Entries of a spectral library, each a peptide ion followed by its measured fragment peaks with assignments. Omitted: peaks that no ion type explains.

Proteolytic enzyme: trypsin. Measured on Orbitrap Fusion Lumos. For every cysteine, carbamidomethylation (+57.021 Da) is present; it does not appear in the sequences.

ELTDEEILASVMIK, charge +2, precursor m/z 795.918
m/z=102.055 rel=7 label=a1; m/z=129.102 rel=7 label=y1-18
m/z=130.086 rel=8 label=y1-17; m/z=147.113 rel=22 label=y1
m/z=189.087 rel=7 label=internal TD-28; m/z=199.071 rel=6 label=internal TD-18
m/z=215.139 rel=100 label=a2; m/z=217.082 rel=29 label=internal TD
m/z=225.123 rel=18 label=b2-18; m/z=243.133 rel=29 label=b2
m/z=245.076 rel=19 label=internal DE; m/z=259.092 rel=15 label=internal EE
m/z=260.197 rel=21 label=y2; m/z=318.149 rel=11 label=internal SVM
m/z=326.170 rel=25 label=b3-18; m/z=328.114 rel=6 label=internal TDE-18
m/z=346.123 rel=22 label=internal TDE; m/z=371.229 rel=5 label=internal LASV
m/z=372.174 rel=7 label=internal EEI; m/z=374.119 rel=22 label=internal DEE
m/z=389.184 rel=9 label=internal ASVM; m/z=391.236 rel=32 label=y3
m/z=441.199 rel=19 label=b4-18; m/z=459.208 rel=7 label=b4
m/z=475.166 rel=26 label=internal TDEE; m/z=487.203 rel=6 label=internal DEEI
m/z=490.305 rel=11 label=y4; m/z=570.239 rel=22 label=b5-18
m/z=577.337 rel=42 label=y5; m/z=588.248 rel=13 label=b5
m/z=648.373 rel=56 label=y6; m/z=699.279 rel=12 label=b6-18
m/z=761.458 rel=78 label=y7; m/z=874.545 rel=48 label=y8
m/z=1003.583 rel=37 label=y9; m/z=1132.621 rel=19 label=y10
m/z=1247.648 rel=24 label=y11; m/z=1348.696 rel=28 label=y12
Probability: 99%

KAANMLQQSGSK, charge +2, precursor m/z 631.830
m/z=101.107 rel=5 label=a1; m/z=129.102 rel=50 label=y1-18
m/z=130.086 rel=5 label=y1-17; m/z=147.113 rel=8 label=y1
m/z=182.127 rel=3 label=b2-18; m/z=183.113 rel=4 label=b2-17
m/z=186.087 rel=2 label=internal AN; m/z=200.139 rel=5 label=b2
m/z=216.133 rel=2 label=y2-18; m/z=234.145 rel=7 label=y2
m/z=253.164 rel=3 label=b3-18; m/z=254.147 rel=3 label=b3-17
m/z=257.124 rel=4 label=internal QQ; m/z=271.176 rel=6 label=b3
m/z=291.166 rel=8 label=y3; m/z=317.128 rel=4 label=internal ANM
m/z=360.184 rel=2 label=y4-18; m/z=368.193 rel=9 label=b4-17
m/z=378.197 rel=19 label=y4; m/z=430.213 rel=3 label=internal ANML
m/z=488.251 rel=4 label=y5-18; m/z=489.229 rel=5 label=y5-17
m/z=499.233 rel=7 label=b5-17; m/z=501.248 rel=3 label=internal MLQQ
m/z=506.255 rel=14 label=y5; m/z=516.259 rel=4 label=b5
m/z=616.302 rel=5 label=y6-18; m/z=617.290 rel=11 label=y6-17
m/z=629.342 rel=7 label=b6; m/z=634.313 rel=15 label=y6
m/z=740.370 rel=3 label=b7-17; m/z=747.398 rel=28 label=y7
m/z=757.394 rel=7 label=b7; m/z=878.435 rel=16 label=y8
m/z=885.457 rel=4 label=b8; m/z=975.452 rel=3 label=y9-17
m/z=992.479 rel=19 label=y9; m/z=1046.494 rel=4 label=y10-17
m/z=1063.517 rel=39 label=y10; m/z=1116.537 rel=3 label=b11
m/z=1117.526 rel=5 label=y11-17; m/z=1134.551 rel=36 label=y11
m/z=1262.649 rel=100 label=precursor
Probability: 99%

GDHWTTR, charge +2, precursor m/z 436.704
m/z=110.071 rel=71 label=Imm-H; m/z=112.087 rel=3 label=Imm-R-17
m/z=158.092 rel=6 label=y1-17; m/z=159.092 rel=7 label=Imm-W
m/z=175.119 rel=21 label=y1; m/z=253.093 rel=8 label=internal DH
m/z=259.140 rel=6 label=y2-17; m/z=276.166 rel=6 label=y2
m/z=292.103 rel=27 label=b3-18; m/z=296.151 rel=9 label=internal HW-28
m/z=310.114 rel=25 label=b3; m/z=324.143 rel=7 label=internal HW
m/z=377.214 rel=44 label=y3; m/z=399.189 rel=5 label=y6-18(2+)
m/z=545.284 rel=5 label=y4-18; m/z=563.292 rel=100 label=y4
m/z=682.340 rel=4 label=y5-18; m/z=700.352 rel=40 label=y5
Probability: 99%